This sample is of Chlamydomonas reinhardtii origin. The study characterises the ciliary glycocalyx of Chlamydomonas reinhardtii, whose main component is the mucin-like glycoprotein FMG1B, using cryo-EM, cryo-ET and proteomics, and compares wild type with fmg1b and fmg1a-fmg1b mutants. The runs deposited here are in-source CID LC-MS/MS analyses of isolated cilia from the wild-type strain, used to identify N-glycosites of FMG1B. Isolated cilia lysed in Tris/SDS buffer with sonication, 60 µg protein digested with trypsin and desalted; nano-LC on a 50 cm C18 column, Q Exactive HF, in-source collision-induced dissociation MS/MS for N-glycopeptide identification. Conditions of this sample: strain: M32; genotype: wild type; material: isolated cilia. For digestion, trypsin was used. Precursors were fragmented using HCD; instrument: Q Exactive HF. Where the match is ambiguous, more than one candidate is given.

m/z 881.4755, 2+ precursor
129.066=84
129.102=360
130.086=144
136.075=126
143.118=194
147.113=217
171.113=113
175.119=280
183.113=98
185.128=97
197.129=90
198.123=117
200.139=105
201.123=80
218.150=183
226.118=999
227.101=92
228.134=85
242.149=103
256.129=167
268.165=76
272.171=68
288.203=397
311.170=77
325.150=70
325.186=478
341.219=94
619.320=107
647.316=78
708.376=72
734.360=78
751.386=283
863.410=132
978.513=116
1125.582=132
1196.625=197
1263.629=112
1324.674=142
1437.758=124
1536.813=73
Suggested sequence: PQVLQAFVQPHNDLR (confident)
Mods: none
Molecular formula: C79H124N24O22
Monoisotopic mass: 1760.9322 Da
Cleavages seen: 9 of 14
Protein match: Uncharacterized protein (CHLRE_02g091900v5, A0A2K3E1D8)
Species: Chlamydomonas reinhardtii
Observed mass: 1760.936 Da
Order taken from the database: P1-Q2, V8-Q9, P10-D13
Matched peaks: {"175.12": "y1 +R", "288.20": "y2 +L", "751.39": "y6", "978.51": "y8 +VQ", "1125.58": "y9 +F", "1196.63": "y10 +A", "1324.67": "y11 +Q", "1437.76": "y12 +L", "1536.81": "y13 +V", "226.12": "b2 +PQ", "325.19": "b3 +V", "734.36": "y6-NH3", "198.12": "a2", "200.14": "QV-CO internal", "228.13": "QV internal", "242.15": "LQ internal", "341.22": "QVL internal"}